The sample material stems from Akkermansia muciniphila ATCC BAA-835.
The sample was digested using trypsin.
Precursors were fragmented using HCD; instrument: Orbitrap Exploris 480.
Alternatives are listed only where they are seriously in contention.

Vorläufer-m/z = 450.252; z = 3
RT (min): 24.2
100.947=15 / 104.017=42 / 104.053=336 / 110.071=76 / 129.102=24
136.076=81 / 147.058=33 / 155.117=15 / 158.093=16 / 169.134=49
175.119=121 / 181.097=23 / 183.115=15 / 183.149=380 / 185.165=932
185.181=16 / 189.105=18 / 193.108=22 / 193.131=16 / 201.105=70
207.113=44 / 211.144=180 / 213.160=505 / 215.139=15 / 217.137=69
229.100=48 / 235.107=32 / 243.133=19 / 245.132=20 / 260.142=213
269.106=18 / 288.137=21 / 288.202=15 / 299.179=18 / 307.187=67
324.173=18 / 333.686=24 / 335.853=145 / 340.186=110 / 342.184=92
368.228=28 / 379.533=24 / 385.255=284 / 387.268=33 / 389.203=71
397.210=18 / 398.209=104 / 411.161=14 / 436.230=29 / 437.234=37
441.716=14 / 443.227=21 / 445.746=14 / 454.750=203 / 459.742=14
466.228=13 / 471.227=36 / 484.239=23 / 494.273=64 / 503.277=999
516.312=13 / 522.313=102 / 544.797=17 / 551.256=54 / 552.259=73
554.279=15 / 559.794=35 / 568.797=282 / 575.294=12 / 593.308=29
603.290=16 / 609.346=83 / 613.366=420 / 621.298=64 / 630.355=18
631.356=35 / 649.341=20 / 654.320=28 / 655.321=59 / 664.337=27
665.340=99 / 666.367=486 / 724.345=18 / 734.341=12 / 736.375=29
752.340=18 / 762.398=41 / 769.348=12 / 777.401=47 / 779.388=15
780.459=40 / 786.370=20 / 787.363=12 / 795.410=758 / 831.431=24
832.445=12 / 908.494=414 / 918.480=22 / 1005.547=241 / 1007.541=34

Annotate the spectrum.
- imm(M), 104.053
- imm(H), 110.071
- y1-17, 158.093
- y1, 175.119
- PL-28 internal, 183.149
- a2, 185.165
- y3^2, 193.131
- MP-28 internal, 201.105
- PL internal, 211.144
- b2, 213.160
- LE-28 internal, 215.139
- IM-28 internal, 217.137
- MP internal, 229.100
- LE internal, 243.133
- IM internal, 245.132
- y2, 288.202
- y6^2, 333.686
- y9^3, 335.853
- PLE internal, 340.186
- IMP internal, 342.184
- y3-17, 368.228
- y10^3, 379.533
- y3, 385.255
- y7-18^2, 389.203
- PLEG internal, 397.210
- y7^2, 398.209
- EGSH internal, 411.161
- y8-18^2, 445.746
- y8^2, 454.750
- MPLE internal, 471.227
- PLEGS internal, 484.239
- y9-18^2, 494.273
- y9^2, 503.277
- y4, 522.313
- y10-18^2, 559.794
- y10^2, 568.797
- y5, 609.346
- PLEGSH internal, 621.298
- y6-17, 649.341
- y6, 666.367
- y7-18, 777.401
- y7, 795.410
- y8, 908.494
- y9, 1005.547

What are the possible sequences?
VIMPLEGSHPLR (confidence 0.99)